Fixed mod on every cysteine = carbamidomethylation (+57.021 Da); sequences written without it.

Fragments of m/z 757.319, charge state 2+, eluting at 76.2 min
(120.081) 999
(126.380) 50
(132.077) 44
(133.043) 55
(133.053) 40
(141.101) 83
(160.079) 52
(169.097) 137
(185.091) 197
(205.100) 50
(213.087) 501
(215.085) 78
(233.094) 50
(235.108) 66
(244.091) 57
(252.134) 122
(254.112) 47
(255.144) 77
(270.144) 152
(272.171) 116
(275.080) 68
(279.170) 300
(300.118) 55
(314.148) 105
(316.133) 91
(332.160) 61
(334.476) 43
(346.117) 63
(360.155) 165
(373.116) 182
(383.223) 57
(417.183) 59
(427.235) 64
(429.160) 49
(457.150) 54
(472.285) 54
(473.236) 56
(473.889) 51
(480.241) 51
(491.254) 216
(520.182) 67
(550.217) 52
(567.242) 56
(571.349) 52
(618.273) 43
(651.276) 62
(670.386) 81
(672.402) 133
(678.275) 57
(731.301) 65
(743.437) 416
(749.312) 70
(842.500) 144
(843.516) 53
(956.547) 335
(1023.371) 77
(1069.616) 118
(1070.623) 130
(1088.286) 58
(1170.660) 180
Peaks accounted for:
| m/z | ion |
|---|---|
| 279.170 | y2 |
| 491.254 | y4 |
| 651.276 | y5 |
| 233.094 | b2 |
| 550.217 | b5 |
| 678.275 | b6 |
| 749.312 | b7 |
| 1023.371 | b9 |
| 473.236 | y4-H2O |
| 215.085 | b2-H2O |
| 316.133 | b3-H2O |
| 417.183 | b4-H2O |
| 731.301 | b7-H2O |
| 205.100 | a2 |
| 346.117 | int(ANC) |
| 360.155 | int(PDF) |
| 373.116 | int(CPD) |
| 520.182 | int(CPDF) |
| 120.081 | Imm-F |
| 133.043 | Imm-C(cam) |
Match: MTTTDQANCPDFL (secure, 99%)
Monoisotopic mass: 1512.6225 Da; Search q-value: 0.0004; Organism: Mus musculus

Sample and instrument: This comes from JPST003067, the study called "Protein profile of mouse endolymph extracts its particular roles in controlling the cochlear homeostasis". Derived from Mus musculus. Inner ear fluid proteins separated by in-gel digestion, then LC-MS/MS on a Q Exactive. Recorded for this sample: strain: C57BL/6J. The peptides result from digestion with trypsin. Measurements were performed with Q Exactive as the instrument.